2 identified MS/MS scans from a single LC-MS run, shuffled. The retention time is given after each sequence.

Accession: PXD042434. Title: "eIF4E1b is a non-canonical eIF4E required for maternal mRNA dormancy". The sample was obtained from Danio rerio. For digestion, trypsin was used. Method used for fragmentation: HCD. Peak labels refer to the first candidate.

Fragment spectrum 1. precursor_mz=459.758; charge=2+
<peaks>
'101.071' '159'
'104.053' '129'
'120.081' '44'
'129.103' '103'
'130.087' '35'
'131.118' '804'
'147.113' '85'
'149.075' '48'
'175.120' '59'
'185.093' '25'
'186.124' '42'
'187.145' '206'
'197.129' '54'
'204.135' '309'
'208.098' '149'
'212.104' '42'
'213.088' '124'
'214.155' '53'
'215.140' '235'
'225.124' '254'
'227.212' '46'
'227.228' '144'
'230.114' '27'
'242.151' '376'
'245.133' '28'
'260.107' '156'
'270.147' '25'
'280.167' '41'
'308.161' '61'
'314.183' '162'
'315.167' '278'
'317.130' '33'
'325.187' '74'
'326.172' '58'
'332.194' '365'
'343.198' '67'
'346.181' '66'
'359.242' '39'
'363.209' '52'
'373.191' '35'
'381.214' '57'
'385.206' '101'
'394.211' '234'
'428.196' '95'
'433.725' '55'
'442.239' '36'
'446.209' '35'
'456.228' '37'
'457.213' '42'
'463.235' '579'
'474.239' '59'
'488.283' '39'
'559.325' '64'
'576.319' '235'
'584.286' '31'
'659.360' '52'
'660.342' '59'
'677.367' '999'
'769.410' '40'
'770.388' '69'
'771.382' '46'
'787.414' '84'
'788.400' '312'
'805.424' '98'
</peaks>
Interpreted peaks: y1+ +K at 147.11; y2+ +G at 204.14; y3+ +Q at 332.19; y4+ +M at 463.24; y5+ +L at 576.32; y6+ +T at 677.37; y7+ +Q at 805.42; b2+ +LQ at 242.15; b3+ +T at 343.20; y1-H2O+ at 129.10; y1-NH3+ at 130.09; y2-H2O+ at 186.12; y3-H2O+ at 314.18; y3-NH3+ at 315.17; y4-NH3+ at 446.21; y6-H2O+ at 659.36; y6-NH3+ at 660.34; y7-H2O+ at 787.41; y7-NH3+ at 788.40; y7-H2O++ at 394.21; b2-NH3+ at 225.12; b3-H2O+ at 325.19; b3-NH3+ at 326.17; a2+ at 214.16; int(TL-CO) at 187.15; int(TL-H2O) at 197.13; int(QT-H2O) at 212.10; int(TL) at 215.14; int(QT) at 230.11; int(LM) at 245.13; int(MQ) at 260.11; int(MQG) at 317.13; int(TLM) at 346.18; int(LMQ) at 373.19; int(QTLM) at 474.24; immonium Q at 101.07; immonium M at 104.05
Rank 1: LQTLMQGK
Confidence: 99%
RT (min): 110.8

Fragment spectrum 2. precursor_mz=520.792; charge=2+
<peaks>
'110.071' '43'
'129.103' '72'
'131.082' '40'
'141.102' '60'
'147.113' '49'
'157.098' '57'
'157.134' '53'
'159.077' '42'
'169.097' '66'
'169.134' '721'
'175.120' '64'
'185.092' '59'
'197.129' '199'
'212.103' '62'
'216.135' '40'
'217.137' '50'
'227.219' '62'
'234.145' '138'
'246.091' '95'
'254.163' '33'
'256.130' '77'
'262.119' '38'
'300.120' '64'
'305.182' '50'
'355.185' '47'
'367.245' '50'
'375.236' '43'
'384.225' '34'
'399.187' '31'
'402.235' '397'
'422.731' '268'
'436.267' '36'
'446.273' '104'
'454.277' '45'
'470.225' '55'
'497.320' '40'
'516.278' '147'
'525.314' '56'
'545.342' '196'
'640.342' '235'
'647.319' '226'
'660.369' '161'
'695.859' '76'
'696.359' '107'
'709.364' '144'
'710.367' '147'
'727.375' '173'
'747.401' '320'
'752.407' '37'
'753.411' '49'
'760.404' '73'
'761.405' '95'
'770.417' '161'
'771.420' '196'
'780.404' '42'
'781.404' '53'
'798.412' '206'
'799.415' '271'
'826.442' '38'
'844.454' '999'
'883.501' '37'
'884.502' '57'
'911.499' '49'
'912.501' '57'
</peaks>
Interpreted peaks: y1+ +R at 175.12; y3+ +IS at 375.24; y4+ +A at 446.27; y5+ +V at 545.34; y6+ +D at 660.37; y7+ +S at 747.40; y8+ +P at 844.45; y8++ at 422.73; b2+ +PV at 197.13; y8-H2O+ at 826.44; a2+ at 169.13; int(PS-CO) at 157.10; int(PS) at 185.09; int(PSD) at 300.12; int(VPSD) at 399.19; int(PSDVA) at 470.23
Rank 1: PVPSDVAISR
Confidence: 99%
RT (min): 41.4